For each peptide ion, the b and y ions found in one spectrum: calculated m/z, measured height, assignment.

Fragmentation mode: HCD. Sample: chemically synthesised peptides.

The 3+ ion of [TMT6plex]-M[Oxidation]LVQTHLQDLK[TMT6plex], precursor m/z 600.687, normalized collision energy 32
m/z 366.726 (I 2) <y4++>
m/z 376.276 (I 36) <y1>
m/z 377.206 (I 4) <b1>
m/z 423.268 (I 7) <y5++>
m/z 478.265 (I 43) <b6++>
m/z 489.360 (I 54) <y2>
m/z 490.290 (I 6) <b2>
m/z 491.798 (I 19) <y6++>
m/z 534.807 (I 19) <b7++>
m/z 542.322 (I 6) <y7++>
m/z 589.358 (I 14) <b3>
m/z 598.837 (I 10) <b8++>
m/z 604.387 (I 61) <y3>
m/z 655.885 (I 2) <y9++>
m/z 656.350 (I 14) <b9++>
m/z 712.427 (I 5) <y10++>
m/z 717.417 (I 21) <b4>
m/z 732.445 (I 100) <y4>
m/z 818.464 (I 37) <b5>
m/z 845.529 (I 61) <y5>
m/z 955.523 (I 5) <b6>
m/z 982.588 (I 6) <y6>
m/z 1083.636 (I 3) <y7>

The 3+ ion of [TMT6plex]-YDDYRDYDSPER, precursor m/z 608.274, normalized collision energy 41
m/z 175.119 (I 73) <y1>
m/z 304.162 (I 4) <y2>
m/z 393.234 (I 9) <b1>
m/z 401.214 (I 11) <y3>
m/z 471.730 (I 2) <b5++>
m/z 488.246 (I 82) <y4>
m/z 508.260 (I 36) <b2>
m/z 519.236 (I 4) <y8++>
m/z 529.243 (I 12) <b6++>
m/z 600.768 (I 41) <y9++>
m/z 603.273 (I 13) <y5>
m/z 610.775 (I 2) <b7++>
m/z 623.287 (I 100) <b3>
m/z 658.281 (I 5) <y10++>
m/z 668.288 (I 29) <b8++>
m/z 711.804 (I 6) <b9++>
m/z 766.337 (I 16) <y6>
m/z 786.351 (I 5) <b4>
m/z 824.852 (I 3) <b11++>
m/z 881.364 (I 20) <y7>

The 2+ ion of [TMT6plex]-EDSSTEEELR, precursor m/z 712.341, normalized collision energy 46
m/z 175.119 (I 100) <y1>
m/z 288.203 (I 78) <y2>
m/z 359.213 (I 23) <b1>
m/z 417.246 (I 17) <y3>
m/z 474.240 (I 58) <b2>
m/z 546.288 (I 17) <y4>
m/z 561.272 (I 21) <b3>
m/z 648.304 (I 25) <b4>
m/z 675.331 (I 4) <y5>
m/z 749.352 (I 21) <b5>
m/z 776.378 (I 4) <y6>
m/z 863.411 (I 4) <y7>
m/z 878.394 (I 31) <b6>
m/z 950.443 (I 24) <y8>
m/z 1007.437 (I 16) <b7>
m/z 1065.469 (I 5) <y9>
m/z 1136.479 (I 4) <b8>

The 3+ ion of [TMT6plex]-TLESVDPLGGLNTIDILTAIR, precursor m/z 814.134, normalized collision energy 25
m/z 175.119 (I 17) <y1>
m/z 359.240 (I 9) <y3>
m/z 460.288 (I 26) <y4>
m/z 573.372 (I 22) <y5>
m/z 660.377 (I 9) <b4>
m/z 686.456 (I 13) <y6>
m/z 759.445 (I 22) <b5>
m/z 783.964 (I 17) <y15++>
m/z 801.483 (I 52) <y7>
m/z 874.472 (I 100) <b6>
m/z 914.567 (I 30) <y8>
m/z 1015.615 (I 22) <y9>
m/z 1084.609 (I 26) <b8>
m/z 1129.658 (I 48) <y10>
m/z 1141.630 (I 22) <b9>
m/z 1198.652 (I 22) <b10>
m/z 1242.742 (I 4) <y11>
m/z 1299.763 (I 9) <y12>
m/z 1311.736 (I 13) <b11>
m/z 1356.785 (I 22) <y13>

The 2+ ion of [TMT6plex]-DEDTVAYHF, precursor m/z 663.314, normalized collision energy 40
m/z 303.145 (I 65) <y2>
m/z 345.197 (I 18) <b1>
m/z 466.208 (I 4) <y3>
m/z 474.240 (I 14) <b2>
m/z 537.246 (I 1) <y4>
m/z 589.267 (I 72) <b3>
m/z 690.314 (I 87) <b4>
m/z 789.383 (I 74) <b5>
m/z 860.420 (I 100) <b6>
m/z 1023.483 (I 9) <b7>

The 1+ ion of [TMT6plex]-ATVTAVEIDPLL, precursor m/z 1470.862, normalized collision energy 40
m/z 301.207 (I 61) <b1>
m/z 402.255 (I 97) <b2>
m/z 501.323 (I 60) <b3>
m/z 602.371 (I 100) <b4>
m/z 673.408 (I 75) <b5>
m/z 772.477 (I 30) <b6>
m/z 901.519 (I 18) <b7>

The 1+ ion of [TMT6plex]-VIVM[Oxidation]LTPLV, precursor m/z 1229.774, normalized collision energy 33
m/z 231.170 (I 2) <y2>
m/z 328.223 (I 16) <y3>
m/z 329.239 (I 62) <b1>
m/z 429.271 (I 6) <y4>
m/z 442.323 (I 91) <b2>
m/z 541.391 (I 100) <b3>
m/z 688.427 (I 76) <b4>
m/z 801.511 (I 67) <b5>
m/z 902.558 (I 89) <b6>
m/z 1112.695 (I 9) <b8>

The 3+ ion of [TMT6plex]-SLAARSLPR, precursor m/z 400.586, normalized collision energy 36
m/z 136.589 (I 3) <y2++>
m/z 175.119 (I 67) <y1>
m/z 272.172 (I 57) <y2>
m/z 314.698 (I 5) <y5++>
m/z 317.202 (I 47) <b1>
m/z 350.217 (I 7) <y6++>
m/z 364.734 (I 51) <b5++>
m/z 385.256 (I 22) <y3>
m/z 385.735 (I 15) <y7++>
m/z 408.250 (I 57) <b6++>
m/z 430.286 (I 99) <b2>
m/z 442.277 (I 20) <y8++>
m/z 464.793 (I 51) <b7++>
m/z 472.288 (I 93) <y4>
m/z 501.323 (I 100) <b3>
m/z 572.361 (I 29) <b4>
m/z 699.426 (I 4) <y6>
m/z 728.462 (I 5) <b5>
m/z 770.463 (I 5) <y7>
m/z 815.494 (I 2) <b6>
m/z 883.547 (I 1) <y8>

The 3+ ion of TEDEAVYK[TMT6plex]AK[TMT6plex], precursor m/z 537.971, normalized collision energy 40
m/z 231.098 (I 43) <b2>
m/z 346.124 (I 27) <b3>
m/z 376.276 (I 60) <y1>
m/z 402.789 (I 37) <y3++>
m/z 447.313 (I 50) <y2>
m/z 484.321 (I 100) <y4++>
m/z 533.855 (I 64) <y5++>
m/z 569.373 (I 57) <y6++>
m/z 633.895 (I 32) <y7++>
m/z 691.408 (I 50) <y8++>
m/z 755.930 (I 4) <y9++>
m/z 804.571 (I 8) <y3>
m/z 967.634 (I 11) <y4>